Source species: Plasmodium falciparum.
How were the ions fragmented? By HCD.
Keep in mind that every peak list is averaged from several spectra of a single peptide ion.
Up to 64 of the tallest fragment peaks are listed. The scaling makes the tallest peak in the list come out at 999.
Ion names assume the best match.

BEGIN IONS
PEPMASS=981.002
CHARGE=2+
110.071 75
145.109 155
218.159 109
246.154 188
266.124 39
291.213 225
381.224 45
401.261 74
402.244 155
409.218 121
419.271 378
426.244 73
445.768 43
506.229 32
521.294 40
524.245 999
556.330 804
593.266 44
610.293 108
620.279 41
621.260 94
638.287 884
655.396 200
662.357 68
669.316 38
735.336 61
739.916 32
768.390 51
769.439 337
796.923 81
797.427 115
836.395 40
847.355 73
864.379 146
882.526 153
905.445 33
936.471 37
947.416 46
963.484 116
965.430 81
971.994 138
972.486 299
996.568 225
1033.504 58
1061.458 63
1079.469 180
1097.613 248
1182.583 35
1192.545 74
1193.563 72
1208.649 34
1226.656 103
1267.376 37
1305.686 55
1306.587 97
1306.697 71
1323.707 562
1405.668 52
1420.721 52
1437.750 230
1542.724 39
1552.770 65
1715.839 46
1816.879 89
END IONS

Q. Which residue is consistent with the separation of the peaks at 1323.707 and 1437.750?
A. The spacing of 114.043 matches asparagine (N), whose residue mass is 114.043.

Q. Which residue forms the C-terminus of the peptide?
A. Lysine (K).

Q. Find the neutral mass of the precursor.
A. Taking the proton mass 1.00728 off the m/z and then multiplying by 2 gives 1959.989 Da.

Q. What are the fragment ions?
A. {"524.245": "b3", "638.287": "b4", "556.330": "y3", "1323.707": "y10", "419.271": "y2", "769.439": "y5", "972.486": "parent-NH3++", "1097.613": "y8", "1437.750": "y11", "996.568": "y7", "291.213": "y1", "655.396": "y4", "246.154": "b1", "1079.469": "b8", "145.109": "tag ion", "402.244": "y2-NH3", "882.526": "y6", "864.379": "b6", "971.994": "parent-H2O++", "409.218": "b2", "218.159": "a1", "610.293": "a4", "1226.656": "y9", "1306.587": "b10", "621.260": "b4-NH3", "965.430": "b7", "110.071": "imm H", "1192.545": "b9", "401.261": "y2-H2O", "847.355": "b6-NH3", "1193.563": "b9 13C", "1306.697": "y10-H2O 13C", "662.357": "y10++", "1552.770": "y12", "1061.458": "b8-H2O", "735.336": "b5", "1305.686": "y10-H2O", "1420.721": "y11-NH3", "1405.668": "b11", "947.416": "b7-H2O", "1715.839": "y13", "381.224": "a2", "620.279": "b4-H2O", "836.395": "a6", "266.124": "int(HQ)", "1542.724": "b12", "669.316": "int(PETNIN)", "1208.649": "y9-H2O", "506.229": "b3-H2O"}

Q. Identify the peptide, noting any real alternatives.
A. (+144.10)-TYDNPETNINVHQK(+144.10) 0.99

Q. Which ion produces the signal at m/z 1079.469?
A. Ion b8 is the peak at m/z 1079.469: the first 8 residues (TYDNPETN), charge 1+.